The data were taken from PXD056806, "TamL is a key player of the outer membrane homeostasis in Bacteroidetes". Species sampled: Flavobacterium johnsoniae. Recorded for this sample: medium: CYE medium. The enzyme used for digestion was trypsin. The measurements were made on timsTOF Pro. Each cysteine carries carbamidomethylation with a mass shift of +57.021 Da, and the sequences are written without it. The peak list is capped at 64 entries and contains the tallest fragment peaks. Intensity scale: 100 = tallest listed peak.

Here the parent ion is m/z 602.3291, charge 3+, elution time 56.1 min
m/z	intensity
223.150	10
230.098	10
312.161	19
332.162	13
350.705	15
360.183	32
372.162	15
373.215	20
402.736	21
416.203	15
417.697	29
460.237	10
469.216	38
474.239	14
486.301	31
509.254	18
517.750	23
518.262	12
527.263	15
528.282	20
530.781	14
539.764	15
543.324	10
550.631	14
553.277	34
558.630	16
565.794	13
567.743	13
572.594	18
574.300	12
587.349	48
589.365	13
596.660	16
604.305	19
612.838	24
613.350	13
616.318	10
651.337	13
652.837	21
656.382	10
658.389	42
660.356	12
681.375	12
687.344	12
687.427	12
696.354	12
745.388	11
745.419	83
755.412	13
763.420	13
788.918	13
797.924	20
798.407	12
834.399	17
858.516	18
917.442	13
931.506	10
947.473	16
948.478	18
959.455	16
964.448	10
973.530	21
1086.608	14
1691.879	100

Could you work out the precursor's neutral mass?
1803.965 Da; that is (m/z − 1.00728) times 3.

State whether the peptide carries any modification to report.
None.

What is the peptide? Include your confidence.
1. LPAYHHLDISATLTPR, 99%

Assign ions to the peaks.
332.162: internal-PAY | 360.183: b6++ | 373.215: y3 | 469.216: internal-PAYH | 474.239: b8++ | 486.301: y4 | 530.781: b9++ | 574.300: b10++ | 587.349: y5 | 596.660: precursor-NH3+++ | 651.337: b12-H2O++ | 658.389: y6 | 745.419: y7 | 788.918: y14-H2O++ | 797.924: y14++ | 858.516: y8 | 947.473: b8 | 948.478: b8 isotope | 973.530: y9 | 1086.608: y10 | 1691.879: y15

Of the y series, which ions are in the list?
y3, y4, y5, y6, y7, y8, y9, y10, y14 and y15.

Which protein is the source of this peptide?
isocitrate dehydrogenase (NADP(+)) (BKM63_11975, A0A1J7CJQ6), residues 720 to 735 (not unique: other genes encoding it, 1).

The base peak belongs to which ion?
The ion y15 accounts for m/z 1691.879: the last 15 residues (PAYHHLDISATLTPR), charge 1+.

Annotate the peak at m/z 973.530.
The peak at m/z 973.530 is y9: the last 9 residues (DISATLTPR), charge 1+.